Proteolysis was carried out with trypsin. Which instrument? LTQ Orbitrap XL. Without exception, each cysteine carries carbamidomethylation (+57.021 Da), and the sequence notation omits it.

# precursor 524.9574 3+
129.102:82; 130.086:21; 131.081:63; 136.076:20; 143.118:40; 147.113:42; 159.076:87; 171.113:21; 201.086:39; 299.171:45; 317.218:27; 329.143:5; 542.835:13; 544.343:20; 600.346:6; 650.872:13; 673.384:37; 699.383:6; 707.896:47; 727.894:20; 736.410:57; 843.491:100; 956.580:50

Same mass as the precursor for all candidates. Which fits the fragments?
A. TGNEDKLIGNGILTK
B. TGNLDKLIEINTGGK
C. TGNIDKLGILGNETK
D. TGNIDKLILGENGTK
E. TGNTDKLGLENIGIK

E - TGNTDKLGLENIGIK.

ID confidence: very high, 99%
Annotated peaks: y_1-H2O (129.102), y_1-NH3 (130.086), a_2 (131.081), internal-LG-CO (143.118), y_1 (147.113), b_2 (159.076), internal-LG (171.113), y_3 (317.218), y_10^2+ (542.835), y_5 (544.343), y_11^2+ (600.346), y_12^2+ (650.872), y_6 (673.384), y_13-NH3^2+ (699.383), y_13^2+ (707.896), y_14-NH3^2+ (727.894), y_14^2+ (736.410), y_8 (843.491), y_9 (956.580)